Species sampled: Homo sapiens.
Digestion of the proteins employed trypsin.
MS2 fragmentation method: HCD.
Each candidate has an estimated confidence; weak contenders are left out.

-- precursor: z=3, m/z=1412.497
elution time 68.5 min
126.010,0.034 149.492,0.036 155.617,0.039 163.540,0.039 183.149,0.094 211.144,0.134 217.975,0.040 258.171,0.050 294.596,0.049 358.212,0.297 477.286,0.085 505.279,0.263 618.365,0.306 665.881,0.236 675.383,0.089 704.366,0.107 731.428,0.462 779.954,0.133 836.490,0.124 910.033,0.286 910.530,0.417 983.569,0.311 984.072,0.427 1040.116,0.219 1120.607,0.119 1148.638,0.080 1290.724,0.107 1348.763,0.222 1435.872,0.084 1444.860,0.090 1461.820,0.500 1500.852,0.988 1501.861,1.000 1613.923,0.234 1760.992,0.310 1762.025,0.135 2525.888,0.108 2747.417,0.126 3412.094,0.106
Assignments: 704.366 = y6; 1120.607 = y10; 1290.724 = y12; 1500.852 = y14; 1613.923 = y15; 1760.992 = y16; 211.144 = b2; 1148.638 = b11; 1348.763 = b13; 1461.820 = b14; 1435.872 = y26-NH3++; 183.149 = a2; 358.212 = internal PIF; 505.279 = internal PIFF; 618.365 = internal PIFFI; 1501.861 = y14 13C
Assignment: LPAWQPILTAGTVLPIFFIIGLIFIPIGIGIFVTSNNIR
Estimated probability: 80%
Also possible: PLAWQPILTAGTVLPIFFIIGLIFIPIGIGIFVTSNNIR 5%
Two adjacent residues could be the other way round.